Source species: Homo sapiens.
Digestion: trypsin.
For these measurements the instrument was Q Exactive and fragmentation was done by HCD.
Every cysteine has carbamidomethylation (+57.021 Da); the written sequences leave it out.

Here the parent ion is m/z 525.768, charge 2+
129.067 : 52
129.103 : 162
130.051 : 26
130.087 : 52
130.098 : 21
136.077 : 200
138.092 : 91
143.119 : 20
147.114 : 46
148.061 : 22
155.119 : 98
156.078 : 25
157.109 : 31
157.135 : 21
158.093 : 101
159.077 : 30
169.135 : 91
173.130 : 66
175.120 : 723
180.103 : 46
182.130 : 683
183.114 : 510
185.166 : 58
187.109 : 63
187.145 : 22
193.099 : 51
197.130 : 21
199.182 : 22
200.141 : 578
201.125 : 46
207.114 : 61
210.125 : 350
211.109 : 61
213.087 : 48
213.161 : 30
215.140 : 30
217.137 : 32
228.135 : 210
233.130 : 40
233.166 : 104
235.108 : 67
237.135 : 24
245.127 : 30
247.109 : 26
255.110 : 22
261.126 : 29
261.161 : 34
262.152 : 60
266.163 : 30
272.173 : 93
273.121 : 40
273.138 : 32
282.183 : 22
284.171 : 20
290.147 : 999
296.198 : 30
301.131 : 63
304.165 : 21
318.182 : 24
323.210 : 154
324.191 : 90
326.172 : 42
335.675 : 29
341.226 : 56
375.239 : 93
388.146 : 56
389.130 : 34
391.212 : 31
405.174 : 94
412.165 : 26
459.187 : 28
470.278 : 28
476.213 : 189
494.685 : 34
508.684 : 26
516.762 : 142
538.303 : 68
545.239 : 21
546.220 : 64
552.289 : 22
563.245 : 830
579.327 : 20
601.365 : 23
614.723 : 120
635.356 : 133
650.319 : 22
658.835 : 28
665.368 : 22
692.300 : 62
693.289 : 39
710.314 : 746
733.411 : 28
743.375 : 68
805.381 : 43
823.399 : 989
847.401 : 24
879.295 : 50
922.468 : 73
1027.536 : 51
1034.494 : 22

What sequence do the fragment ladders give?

At charge 2+, a precursor m/z of 525.768 gives a neutral mass of 1049.521 Da.

Series: y; read from: C-terminus; start: water plus a proton (19.018):
y1 175.120: +156.102 = R
y2 290.147: +115.027 = D
y3 405.174: +115.027 = D
y4 476.213: +71.039 = A
y5 563.245: +87.032 = S
y6 710.314: +147.069 = F
y7 823.399: +113.085 = L/I
y8 922.468: +99.069 = V
Last y -> MH+ (whole peptide): 128.06 = Q

The spectrum matches QVLFSADDR, whose calculated mass is 1049.514 Da. Telling L from I takes more than these masses.

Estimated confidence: firm, 99%
Assigned peaks:
mz,ion
290.147,y2
823.399,y7
563.245,y5
710.314,y6
175.120,y1
200.141,a2
210.125,b2-H2O
228.135,b2
476.213,y4
323.210,b3-H2O
516.762,precursor-H2O^2+
233.166,internal-LF-CO
158.093,y1-NH3
405.174,y3
324.191,b3-NH3
922.468,y8
743.375,b7-H2O
235.108,internal-FS
546.220,y5-NH3
692.300,y6-H2O
211.109,b2-NH3
207.114,internal-FS-CO
185.166,internal-VL-CO
388.146,y3-NH3
805.381,y7-H2O
273.121,y2-NH3
693.289,y6-NH3
389.130,internal-SADD
261.161,internal-LF
157.109,y1-H2O
159.077,internal-SA
213.161,internal-VL
459.187,y4-NH3
470.278,b4-H2O
545.239,y5-H2O
Probably mixed in: HYECSSDHPNLQPYLSR [z=4] - y2 262.152, b2 301.131, y3 375.239, y4 538.303, y5 635.356, b7 879.295